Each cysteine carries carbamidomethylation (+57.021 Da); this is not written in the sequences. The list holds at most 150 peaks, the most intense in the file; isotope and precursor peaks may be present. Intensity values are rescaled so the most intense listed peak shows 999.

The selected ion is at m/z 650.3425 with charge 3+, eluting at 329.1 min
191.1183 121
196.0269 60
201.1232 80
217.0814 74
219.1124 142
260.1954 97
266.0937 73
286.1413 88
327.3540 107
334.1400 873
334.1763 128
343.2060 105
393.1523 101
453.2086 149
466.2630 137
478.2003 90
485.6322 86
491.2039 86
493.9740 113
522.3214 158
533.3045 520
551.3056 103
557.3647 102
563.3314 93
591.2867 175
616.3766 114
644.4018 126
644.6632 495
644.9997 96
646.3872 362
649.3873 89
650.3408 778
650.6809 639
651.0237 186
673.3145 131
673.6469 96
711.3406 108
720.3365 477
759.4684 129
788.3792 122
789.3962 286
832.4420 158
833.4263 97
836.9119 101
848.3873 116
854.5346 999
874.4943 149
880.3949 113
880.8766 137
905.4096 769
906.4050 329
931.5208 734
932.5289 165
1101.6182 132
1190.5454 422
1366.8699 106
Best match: [+43.0058]-RYDLEQGLGDLLTERK (99%)
Error: +2.2 ppm | Source protein: E3 ubiquitin-protein ligase BRE1A (RNF20, Q5VTR2) | Residues: 110-125 | Observed mass: 1948.006 Da
Annotated peaks:
ion	m/z
y4	533.3045
y5 +L	646.3872
y6 +L	759.4684
y7 +D	874.4943
y8 +G	931.5208
y8(2+)	466.2630
y10 +GL	1101.6182
b3 +[+43.0058]-RYD	478.2003
b4 +L	591.2867
b5 +E	720.3365
b6 +Q	848.3873
b7 +G	905.4096
b7(2+)	453.2086
b10 +LGD	1190.5454
prec-17(3+)	644.6632
prec(3+)	650.3408
LGD internal	286.1413
prec-17(3+) iso1	644.9997
prec(3+) iso1	650.6809
b7 iso1	906.4050
y8 iso1	932.5289

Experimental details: The specimen is from Homo sapiens. Proteolytic enzyme: trypsin. These are HCD spectra.